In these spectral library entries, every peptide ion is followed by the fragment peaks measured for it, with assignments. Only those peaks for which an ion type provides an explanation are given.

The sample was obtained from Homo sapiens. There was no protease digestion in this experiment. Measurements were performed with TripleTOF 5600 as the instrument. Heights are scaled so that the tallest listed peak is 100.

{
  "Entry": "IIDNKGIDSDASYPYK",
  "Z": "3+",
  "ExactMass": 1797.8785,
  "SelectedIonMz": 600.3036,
  "peak_list": [[129.1000, 12, "y1-H2O"], [199.1820, 42, "a2"], [227.1790, 15, "b2"], [233.1260, 12, "YP-CO internal"], [243.1420, 6, "NK internal"], [261.1210, 10, "YP internal"], [310.1750, 10, "y2"], [407.2330, 43, "y3"], [415.1970, 6, "DNKG internal"], [570.2900, 12, "y4"], [657.3240, 17, "y5"], [672.3230, 6, "y12²⁺"], [728.3560, 18, "y6"], [843.3970, 58, "y7"], [930.4160, 10, "y8"], [1045.4470, 16, "y9"], [1071.5320, 8, "b10"], [1158.5370, 9, "y10"], [1215.5460, 24, "y11"], [1457.6639, 7, "y13"], [1554.7190, 5, "y14-H2O"], [1572.7290, 100, "y14"], [1667.7810, 7, "y15-H2O"], [1685.8380, 41, "y15"], [1798.8950, 83, "parent"]]
}
Conf.: confident, 99%